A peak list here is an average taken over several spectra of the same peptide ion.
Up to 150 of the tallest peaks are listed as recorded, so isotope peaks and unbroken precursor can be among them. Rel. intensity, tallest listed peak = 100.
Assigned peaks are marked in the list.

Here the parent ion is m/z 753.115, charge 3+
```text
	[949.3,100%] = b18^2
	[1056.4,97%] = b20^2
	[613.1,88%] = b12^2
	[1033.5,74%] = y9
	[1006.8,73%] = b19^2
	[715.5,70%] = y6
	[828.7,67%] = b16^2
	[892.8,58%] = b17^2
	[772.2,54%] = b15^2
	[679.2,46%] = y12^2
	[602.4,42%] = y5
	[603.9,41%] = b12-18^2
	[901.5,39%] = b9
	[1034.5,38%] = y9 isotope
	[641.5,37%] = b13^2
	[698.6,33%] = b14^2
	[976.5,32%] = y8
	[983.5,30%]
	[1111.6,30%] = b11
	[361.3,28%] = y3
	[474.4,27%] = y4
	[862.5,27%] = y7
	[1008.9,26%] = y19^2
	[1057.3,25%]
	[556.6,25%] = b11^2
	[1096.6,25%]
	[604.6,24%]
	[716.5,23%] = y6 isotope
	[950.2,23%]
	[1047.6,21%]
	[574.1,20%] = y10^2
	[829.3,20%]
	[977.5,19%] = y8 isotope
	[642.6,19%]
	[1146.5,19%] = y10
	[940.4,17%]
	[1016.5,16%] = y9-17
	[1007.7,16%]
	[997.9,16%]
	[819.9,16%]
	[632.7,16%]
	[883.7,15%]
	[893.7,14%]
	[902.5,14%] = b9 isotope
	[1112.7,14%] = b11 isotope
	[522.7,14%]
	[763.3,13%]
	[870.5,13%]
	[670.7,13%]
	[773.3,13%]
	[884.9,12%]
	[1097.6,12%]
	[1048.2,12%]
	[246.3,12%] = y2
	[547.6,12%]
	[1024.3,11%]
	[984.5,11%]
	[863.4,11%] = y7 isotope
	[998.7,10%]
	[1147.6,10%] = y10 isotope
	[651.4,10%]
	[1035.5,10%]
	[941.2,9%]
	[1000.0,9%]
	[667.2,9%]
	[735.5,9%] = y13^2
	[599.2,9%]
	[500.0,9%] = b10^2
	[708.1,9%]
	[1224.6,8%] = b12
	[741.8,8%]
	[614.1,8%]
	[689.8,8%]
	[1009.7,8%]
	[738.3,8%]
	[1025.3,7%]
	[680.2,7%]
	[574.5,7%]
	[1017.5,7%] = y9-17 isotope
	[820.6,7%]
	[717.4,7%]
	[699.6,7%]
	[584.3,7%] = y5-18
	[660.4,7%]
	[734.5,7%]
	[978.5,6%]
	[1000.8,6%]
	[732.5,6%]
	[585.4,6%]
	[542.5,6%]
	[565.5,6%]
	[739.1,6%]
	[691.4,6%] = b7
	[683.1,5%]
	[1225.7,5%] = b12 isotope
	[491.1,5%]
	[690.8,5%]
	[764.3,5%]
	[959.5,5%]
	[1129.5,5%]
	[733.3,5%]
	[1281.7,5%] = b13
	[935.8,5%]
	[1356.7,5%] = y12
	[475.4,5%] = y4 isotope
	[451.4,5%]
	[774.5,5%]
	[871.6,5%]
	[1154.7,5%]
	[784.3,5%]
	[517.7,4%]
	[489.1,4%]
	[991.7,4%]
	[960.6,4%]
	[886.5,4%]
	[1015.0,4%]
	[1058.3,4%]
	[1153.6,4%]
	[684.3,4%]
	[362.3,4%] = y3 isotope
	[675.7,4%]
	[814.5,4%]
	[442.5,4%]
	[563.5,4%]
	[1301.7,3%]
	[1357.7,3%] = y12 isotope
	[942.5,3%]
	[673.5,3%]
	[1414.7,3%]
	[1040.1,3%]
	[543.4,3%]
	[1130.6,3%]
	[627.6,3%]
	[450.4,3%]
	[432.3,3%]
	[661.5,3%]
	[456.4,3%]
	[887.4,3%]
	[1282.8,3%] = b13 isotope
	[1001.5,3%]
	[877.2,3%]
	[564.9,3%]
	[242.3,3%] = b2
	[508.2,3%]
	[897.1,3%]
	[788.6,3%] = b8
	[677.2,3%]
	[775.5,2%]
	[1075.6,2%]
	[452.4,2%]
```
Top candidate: KLPPGPTPLPIIGNFLQIDVK (confidence 99%)
Modifications: none
Explained intensity: 63%
From protein: Cytochrome P450 2C7 (Cyp2c7, P05179)
Protein positions: 28-48
Order not fixed by the main ion series: K1-L2, P3-T7

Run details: The sample is from Rattus norvegicus. Precursor fragmentation: CID. The fragment scans are low resolution (about ±0.5 m/z).